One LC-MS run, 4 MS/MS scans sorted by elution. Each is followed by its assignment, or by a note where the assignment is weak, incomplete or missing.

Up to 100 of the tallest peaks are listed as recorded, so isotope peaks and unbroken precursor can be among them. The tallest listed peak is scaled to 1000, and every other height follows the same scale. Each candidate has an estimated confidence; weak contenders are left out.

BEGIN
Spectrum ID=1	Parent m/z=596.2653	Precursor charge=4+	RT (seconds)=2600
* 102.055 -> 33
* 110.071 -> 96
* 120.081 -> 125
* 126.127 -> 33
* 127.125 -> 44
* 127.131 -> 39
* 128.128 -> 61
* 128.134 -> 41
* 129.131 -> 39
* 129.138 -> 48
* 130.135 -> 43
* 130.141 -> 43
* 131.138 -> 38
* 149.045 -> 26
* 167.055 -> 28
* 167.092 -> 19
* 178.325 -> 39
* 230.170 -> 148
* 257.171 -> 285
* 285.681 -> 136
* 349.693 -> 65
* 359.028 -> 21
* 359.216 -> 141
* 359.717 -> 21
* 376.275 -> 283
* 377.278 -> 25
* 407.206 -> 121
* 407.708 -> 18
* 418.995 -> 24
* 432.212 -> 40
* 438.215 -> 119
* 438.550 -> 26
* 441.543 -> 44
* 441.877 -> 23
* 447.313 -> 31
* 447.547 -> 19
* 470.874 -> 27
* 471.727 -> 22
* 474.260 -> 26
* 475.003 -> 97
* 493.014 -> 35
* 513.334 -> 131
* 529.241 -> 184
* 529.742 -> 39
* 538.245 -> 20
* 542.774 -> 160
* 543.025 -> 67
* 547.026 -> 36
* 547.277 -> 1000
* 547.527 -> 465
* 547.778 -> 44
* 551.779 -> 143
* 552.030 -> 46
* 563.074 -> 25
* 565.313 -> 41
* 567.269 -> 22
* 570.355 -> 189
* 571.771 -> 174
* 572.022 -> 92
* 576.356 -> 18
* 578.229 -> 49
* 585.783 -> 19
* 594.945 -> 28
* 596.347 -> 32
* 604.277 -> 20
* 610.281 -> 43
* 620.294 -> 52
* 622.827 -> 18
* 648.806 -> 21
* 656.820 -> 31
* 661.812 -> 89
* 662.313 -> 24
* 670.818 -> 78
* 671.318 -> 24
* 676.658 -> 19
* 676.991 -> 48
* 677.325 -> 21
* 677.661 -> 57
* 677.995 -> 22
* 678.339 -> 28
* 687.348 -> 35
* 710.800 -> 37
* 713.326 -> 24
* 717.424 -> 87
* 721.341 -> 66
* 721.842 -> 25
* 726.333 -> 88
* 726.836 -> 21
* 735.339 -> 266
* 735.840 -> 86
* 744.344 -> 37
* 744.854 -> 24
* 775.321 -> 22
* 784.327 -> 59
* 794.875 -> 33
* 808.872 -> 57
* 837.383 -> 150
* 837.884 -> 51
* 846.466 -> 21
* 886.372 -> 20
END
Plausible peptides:
* [+229.1629]-AS[+79.9663]RGDDEDIS[+79.9663]TEFGHK[+229.1629], probability 0.98
Fragment ions:
  376.275 y1
  513.334 y2
  257.171 y2²⁺
  570.355 y3
  285.681 y3²⁺
  717.424 y4
  359.216 y4²⁺
  846.466 y5
  474.260 y6²⁺
  578.229 b8²⁺
  565.313 y8-H3PO4²⁺
  622.827 y9-H3PO4²⁺
  687.348 y10-H3PO4²⁺
  349.693 b5-H3PO4²⁺
  407.206 b6-H3PO4²⁺
  471.727 b7-H3PO4²⁺
  529.241 b8-H3PO4²⁺
  585.783 b9-H3PO4²⁺
  784.327 b12-H3PO4²⁺
  886.372 b14-H3PO4²⁺
  571.771 precursor-H3PO4⁴⁺
  102.055 Imm-E
  110.071 Imm-H
  120.081 Imm-F
  230.170 tag ion
  126.127 reporter ion
  127.125 reporter ion
  127.131 reporter ion
  128.128 reporter ion
  128.134 reporter ion
  129.131 reporter ion
  129.138 reporter ion
  130.135 reporter ion
  130.141 reporter ion
  131.138 reporter ion
  359.717 y4²⁺+i
  377.278 y1+i
  407.708 b6-H3PO4²⁺+i
  529.742 b8-H3PO4²⁺+i
  572.022 precursor-H3PO4⁴⁺+i

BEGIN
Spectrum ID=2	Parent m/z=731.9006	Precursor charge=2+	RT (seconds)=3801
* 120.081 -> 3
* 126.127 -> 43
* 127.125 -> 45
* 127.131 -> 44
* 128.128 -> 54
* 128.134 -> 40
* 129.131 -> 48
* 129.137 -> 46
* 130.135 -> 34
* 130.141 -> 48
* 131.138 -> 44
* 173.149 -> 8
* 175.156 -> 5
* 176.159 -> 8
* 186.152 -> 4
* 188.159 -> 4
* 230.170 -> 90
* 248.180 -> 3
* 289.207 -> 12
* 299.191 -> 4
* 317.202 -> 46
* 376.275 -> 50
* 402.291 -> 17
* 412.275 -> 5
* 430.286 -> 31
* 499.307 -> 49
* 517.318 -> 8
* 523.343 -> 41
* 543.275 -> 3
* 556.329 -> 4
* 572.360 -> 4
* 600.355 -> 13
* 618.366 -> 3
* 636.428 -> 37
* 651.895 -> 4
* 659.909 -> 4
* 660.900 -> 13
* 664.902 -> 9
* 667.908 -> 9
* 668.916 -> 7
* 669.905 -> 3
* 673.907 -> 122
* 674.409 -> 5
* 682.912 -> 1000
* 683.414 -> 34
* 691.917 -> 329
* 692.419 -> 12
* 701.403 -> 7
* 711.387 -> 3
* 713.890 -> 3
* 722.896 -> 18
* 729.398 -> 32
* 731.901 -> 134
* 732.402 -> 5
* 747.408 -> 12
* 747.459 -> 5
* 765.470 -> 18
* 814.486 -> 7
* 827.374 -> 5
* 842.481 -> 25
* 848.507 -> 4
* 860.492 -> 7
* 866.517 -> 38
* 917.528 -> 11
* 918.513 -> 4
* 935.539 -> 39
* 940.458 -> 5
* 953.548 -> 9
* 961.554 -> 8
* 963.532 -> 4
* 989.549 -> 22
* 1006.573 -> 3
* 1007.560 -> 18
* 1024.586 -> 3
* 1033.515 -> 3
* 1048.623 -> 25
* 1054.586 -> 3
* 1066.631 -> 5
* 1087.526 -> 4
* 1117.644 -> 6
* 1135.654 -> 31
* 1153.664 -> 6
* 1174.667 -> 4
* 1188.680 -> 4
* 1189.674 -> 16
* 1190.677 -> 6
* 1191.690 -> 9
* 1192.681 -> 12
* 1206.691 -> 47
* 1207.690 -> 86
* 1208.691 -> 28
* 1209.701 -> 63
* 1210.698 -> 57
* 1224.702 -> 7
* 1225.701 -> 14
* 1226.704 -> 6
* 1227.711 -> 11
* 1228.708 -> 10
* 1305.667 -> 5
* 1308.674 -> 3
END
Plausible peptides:
* [+229.1629]-SLS[+79.9663]TELFK[+229.1629], probability 0.50
* [+229.1629]-SLS[+79.9663]TEIFK[+229.1629], probability 0.50
I/L variants: identical fragment masses.
Fragment ions under the best match:
  376.275 y1
  523.343 y2
  636.428 y3
  765.470 y4
  866.517 y5
  1033.515 y6
  317.202 b1
  430.286 b2
  827.374 b5
  940.458 b6
  1087.526 b7
  747.459 y4-H2O
  848.507 y5-H2O
  935.539 y6-H3PO4
  1048.623 y7-H3PO4
  412.275 b2-H2O
  499.307 b3-H3PO4
  600.355 b4-H3PO4
  729.398 b5-H3PO4
  842.481 b6-H3PO4
  989.549 b7-H3PO4
  289.207 a1
  402.291 a2
  682.912 precursor-H3PO4²⁺
  722.896 precursor-H2O²⁺
  731.901 precursor²⁺
  120.081 Imm-F
  230.170 tag ion
  126.127 reporter ion
  127.125 reporter ion
  127.131 reporter ion
  128.128 reporter ion
  128.134 reporter ion
  129.131 reporter ion
  129.137 reporter ion
  130.135 reporter ion
  130.141 reporter ion
  131.138 reporter ion
  683.414 precursor-H3PO4²⁺+i
  732.402 precursor²⁺+i

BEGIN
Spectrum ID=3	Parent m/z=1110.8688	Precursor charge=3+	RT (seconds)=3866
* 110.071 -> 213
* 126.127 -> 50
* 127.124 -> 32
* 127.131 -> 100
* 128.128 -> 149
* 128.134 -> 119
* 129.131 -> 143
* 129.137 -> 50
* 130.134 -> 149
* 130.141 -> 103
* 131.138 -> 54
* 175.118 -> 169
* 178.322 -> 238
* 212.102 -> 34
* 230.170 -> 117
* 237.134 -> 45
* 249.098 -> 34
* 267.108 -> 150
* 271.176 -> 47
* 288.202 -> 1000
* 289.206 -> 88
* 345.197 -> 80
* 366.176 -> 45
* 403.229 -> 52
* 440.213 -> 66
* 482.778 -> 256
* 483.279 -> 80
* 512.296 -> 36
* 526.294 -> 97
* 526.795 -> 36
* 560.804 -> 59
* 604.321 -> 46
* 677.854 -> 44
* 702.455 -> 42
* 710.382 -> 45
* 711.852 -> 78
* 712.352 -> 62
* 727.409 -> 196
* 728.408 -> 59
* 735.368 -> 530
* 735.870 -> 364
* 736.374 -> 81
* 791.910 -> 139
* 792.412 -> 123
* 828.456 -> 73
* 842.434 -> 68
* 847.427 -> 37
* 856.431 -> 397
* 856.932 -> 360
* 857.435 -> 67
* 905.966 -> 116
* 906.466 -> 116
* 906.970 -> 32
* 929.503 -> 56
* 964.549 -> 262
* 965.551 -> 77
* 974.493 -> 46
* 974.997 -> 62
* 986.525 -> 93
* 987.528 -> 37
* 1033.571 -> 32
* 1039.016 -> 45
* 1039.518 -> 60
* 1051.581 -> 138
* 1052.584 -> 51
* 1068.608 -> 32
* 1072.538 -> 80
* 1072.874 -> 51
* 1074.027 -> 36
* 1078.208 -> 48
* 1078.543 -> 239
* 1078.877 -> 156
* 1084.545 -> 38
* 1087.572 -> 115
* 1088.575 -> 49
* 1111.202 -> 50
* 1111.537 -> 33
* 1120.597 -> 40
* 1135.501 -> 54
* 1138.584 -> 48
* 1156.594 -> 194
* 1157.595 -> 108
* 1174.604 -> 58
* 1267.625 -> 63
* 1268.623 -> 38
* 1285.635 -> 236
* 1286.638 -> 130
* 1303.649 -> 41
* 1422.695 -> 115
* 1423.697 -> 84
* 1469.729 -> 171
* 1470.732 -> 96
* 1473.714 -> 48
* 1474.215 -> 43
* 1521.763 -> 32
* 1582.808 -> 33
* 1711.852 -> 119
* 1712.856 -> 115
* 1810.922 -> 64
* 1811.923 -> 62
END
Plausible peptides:
* [+229.1629]-DK[+229.1629]FDSC[+45.9877]SFDLEVHESTGTTPNIDIR, probability 0.99
Fragment ions:
  175.118 y1
  288.202 y2
  403.229 y3
  727.409 y6
  828.456 y7
  929.503 y8
  986.525 y9
  1087.572 y10
  1174.604 y11
  1303.649 y12
  345.197 b1
  702.455 b2
  964.549 b4
  482.778 b4²⁺
  1051.581 b5
  526.294 b5²⁺
  271.176 y2-NH3
  710.382 y6-NH3
  1156.594 y11-H2O
  1285.635 y12-H2O
  1422.695 y13-H2O
  711.852 y13-H2O²⁺
  1521.763 y14-H2O
  1033.571 b5-H2O
  212.102 PN internal
  237.134 VH internal
  249.098 HE-H2O internal
  267.108 HE internal
  366.176 EVH internal
  440.213 PNID internal
  110.071 Imm-H
  230.170 tag ion
  126.127 reporter ion
  127.124 reporter ion
  127.131 reporter ion
  128.128 reporter ion
  128.134 reporter ion
  129.131 reporter ion
  129.137 reporter ion
  130.134 reporter ion
  130.141 reporter ion
  131.138 reporter ion
  289.206 y2+i
  483.279 b4²⁺+i
  526.795 b5²⁺+i
  712.352 y13-H2O²⁺+i
  728.408 y6+i
  965.551 b4+i
  987.528 y9+i
  1052.584 b5+i
  1088.575 y10+i
  1157.595 y11-H2O+i
  1286.638 y12-H2O+i
  1423.697 y13-H2O+i

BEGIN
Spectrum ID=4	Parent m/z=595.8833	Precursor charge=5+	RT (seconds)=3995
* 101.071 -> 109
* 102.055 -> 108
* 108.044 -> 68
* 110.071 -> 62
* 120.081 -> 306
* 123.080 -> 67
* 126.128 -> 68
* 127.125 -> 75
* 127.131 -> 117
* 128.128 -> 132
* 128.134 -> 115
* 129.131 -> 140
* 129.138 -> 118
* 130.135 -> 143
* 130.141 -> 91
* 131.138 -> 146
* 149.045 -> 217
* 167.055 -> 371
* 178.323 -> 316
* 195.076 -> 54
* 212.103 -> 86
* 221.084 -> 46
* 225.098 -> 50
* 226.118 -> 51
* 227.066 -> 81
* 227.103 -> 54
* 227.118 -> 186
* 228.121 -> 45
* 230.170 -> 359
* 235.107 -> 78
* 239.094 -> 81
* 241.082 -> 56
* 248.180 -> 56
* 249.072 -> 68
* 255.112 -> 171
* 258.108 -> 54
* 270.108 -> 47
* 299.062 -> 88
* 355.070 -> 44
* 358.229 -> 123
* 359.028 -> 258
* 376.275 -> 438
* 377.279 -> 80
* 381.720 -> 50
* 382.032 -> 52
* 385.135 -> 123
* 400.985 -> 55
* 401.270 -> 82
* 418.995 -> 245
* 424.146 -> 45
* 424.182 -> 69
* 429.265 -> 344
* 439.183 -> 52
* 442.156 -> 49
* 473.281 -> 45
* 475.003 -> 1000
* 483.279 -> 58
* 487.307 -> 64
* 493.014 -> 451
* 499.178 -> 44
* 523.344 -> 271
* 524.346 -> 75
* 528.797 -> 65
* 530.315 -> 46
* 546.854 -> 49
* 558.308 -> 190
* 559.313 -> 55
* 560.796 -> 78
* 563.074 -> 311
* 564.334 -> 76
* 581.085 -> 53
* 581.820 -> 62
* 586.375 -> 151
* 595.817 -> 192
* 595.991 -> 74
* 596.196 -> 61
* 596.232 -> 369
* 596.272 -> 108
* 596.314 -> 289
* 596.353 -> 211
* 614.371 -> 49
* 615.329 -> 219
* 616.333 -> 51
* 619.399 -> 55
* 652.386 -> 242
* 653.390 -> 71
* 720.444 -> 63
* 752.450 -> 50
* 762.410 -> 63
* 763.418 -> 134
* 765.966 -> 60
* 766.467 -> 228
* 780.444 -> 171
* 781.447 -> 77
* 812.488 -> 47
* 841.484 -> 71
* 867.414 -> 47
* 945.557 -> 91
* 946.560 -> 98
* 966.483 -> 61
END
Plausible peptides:
* [+229.1629]-AGAEGSS[+79.9663]NVFSM[+15.9949]FDQTQIQEFK[+229.1629], probability 0.50
* [+229.1629]-AGAEGS[+79.9663]SNVFSM[+15.9949]FDQTQIQEFK[+229.1629], probability 0.35
The site of the modification is ambiguous.
Fragment ions under the best match:
  376.275 y1
  523.344 y2
  652.386 y3
  780.444 y4
  358.229 b2
  429.265 b3
  558.308 b4
  615.329 b5
  763.418 y4-NH3
  381.720 y4-H2O²⁺
  401.270 a3
  530.315 a4
  258.108 GAE internal
  101.071 Imm-Q
  102.055 Imm-E
  120.081 Imm-F
  230.170 tag ion
  126.128 reporter ion
  127.125 reporter ion
  127.131 reporter ion
  128.128 reporter ion
  128.134 reporter ion
  129.131 reporter ion
  129.138 reporter ion
  130.135 reporter ion
  130.141 reporter ion
  131.138 reporter ion
  377.279 y1+i
  524.346 y2+i
  559.313 b4+i
  616.333 b5+i
  653.390 y3+i
  781.447 y4+i

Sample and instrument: The sample is from Mus musculus. Recorded for this sample: strain: C57BL/6J; material: quadriceps muscle; extract: TiO2 phosphopeptide enrichment (acetyl-lysine flow-through); sex: female; mixed groups: young, aged, aged + Corylin, pooled reference. Digestion was done with trypsin. The instrument was Orbitrap Fusion Lumos.